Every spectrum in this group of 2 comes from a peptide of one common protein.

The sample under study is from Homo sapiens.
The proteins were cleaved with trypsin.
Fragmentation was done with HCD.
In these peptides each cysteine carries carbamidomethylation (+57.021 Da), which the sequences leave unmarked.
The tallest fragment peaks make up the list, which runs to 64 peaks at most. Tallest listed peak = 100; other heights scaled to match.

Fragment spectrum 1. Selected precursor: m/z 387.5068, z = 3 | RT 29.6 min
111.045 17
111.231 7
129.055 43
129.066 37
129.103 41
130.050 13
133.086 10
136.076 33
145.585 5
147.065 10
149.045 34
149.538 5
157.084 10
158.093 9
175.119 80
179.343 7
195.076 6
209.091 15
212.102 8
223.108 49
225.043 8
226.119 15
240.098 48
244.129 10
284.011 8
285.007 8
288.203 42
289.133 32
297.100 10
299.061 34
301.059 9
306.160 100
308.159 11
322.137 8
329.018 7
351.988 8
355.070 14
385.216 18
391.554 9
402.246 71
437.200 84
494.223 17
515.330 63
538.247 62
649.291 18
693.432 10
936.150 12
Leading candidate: DKSYETMMR (almost certain, 98%)
Fragment annotation:
111.045 17 unassigned
111.231 7 unassigned
129.055 43 unassigned
129.066 37 unassigned
129.103 41 unassigned
130.050 13 unassigned
133.086 10 unassigned
136.076 33 imm(Y)
145.585 5 unassigned
147.065 10 unassigned
149.045 34 unassigned
149.538 5 unassigned
157.084 10 unassigned
158.093 9 y1-17
175.119 80 y1
179.343 7 unassigned
195.076 6 unassigned
209.091 15 unassigned
212.102 8 unassigned
223.108 49 unassigned
225.043 8 unassigned
226.119 15 b2-18
240.098 48 unassigned
244.129 10 b2
284.011 8 unassigned
285.007 8 unassigned
288.203 42 unassigned
289.133 32 y2-17
297.100 10 unassigned
299.061 34 unassigned
301.059 9 unassigned
306.160 100 y2
308.159 11 unassigned
322.137 8 unassigned
329.018 7 unassigned
351.988 8 unassigned
355.070 14 unassigned
385.216 18 unassigned
391.554 9 unassigned
402.246 71 unassigned
437.200 84 y3
494.223 17 b4
515.330 63 unassigned
538.247 62 y4
649.291 18 unassigned
693.432 10 unassigned
936.150 12 unassigned

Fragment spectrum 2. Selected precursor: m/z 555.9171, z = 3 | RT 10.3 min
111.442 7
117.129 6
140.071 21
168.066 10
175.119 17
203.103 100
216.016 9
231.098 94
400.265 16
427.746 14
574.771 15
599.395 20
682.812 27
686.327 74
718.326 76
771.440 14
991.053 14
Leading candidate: TEASEDDM(ox)GDKAPKR (almost certain, 99%)
Fragment annotation:
111.442 7 unassigned
117.129 6 unassigned
140.071 21 unassigned
168.066 10 unassigned
175.119 17 y1
203.103 100 a2
216.016 9 unassigned
231.098 94 b2
400.265 16 y3
427.746 14 unassigned
574.771 15 y10^2
599.395 20 y5
682.812 27 y12^2
686.327 74 y13-64^2
718.326 76 y13^2
771.440 14 y7
991.053 14 unassigned

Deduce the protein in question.
Receptor expression-enhancing protein 2 (REEP2, Q9BRK0).

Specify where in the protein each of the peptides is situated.
DKSYETMMR (112-120), TEASEDDMGDKAPKR (205-219).

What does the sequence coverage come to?
24 of 252 residues covered (10%).